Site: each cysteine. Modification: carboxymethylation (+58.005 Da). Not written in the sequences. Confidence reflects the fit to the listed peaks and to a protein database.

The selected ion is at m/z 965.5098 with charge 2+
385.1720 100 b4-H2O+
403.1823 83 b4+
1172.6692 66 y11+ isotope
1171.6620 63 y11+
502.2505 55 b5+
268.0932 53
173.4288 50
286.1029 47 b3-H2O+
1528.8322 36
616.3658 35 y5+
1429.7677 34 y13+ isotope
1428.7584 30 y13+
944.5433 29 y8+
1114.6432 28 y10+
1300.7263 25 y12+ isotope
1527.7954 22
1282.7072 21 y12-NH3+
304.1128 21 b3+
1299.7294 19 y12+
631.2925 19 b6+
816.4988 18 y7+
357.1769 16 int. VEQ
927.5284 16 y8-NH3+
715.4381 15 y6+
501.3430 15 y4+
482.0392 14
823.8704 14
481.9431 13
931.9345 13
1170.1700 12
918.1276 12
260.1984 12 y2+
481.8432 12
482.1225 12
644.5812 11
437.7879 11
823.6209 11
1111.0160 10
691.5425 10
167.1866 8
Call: [Formyl]-STSVVEQGGIQTVDQLIK - 70% / STS[Formyl]VVEQGGIQTVDQLIK - 5% / S[Formyl]TSVVEQGGIQTVDQLIK - 5%
The peaks do not settle the modification site.
Protein's organism: Mus musculus; Observed mass: 1929.005 Da

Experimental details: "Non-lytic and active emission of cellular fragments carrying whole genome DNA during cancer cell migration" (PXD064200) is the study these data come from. The sample material stems from Mus musculus. The enzyme used for digestion was trypsin. Data acquired on Orbitrap Fusion.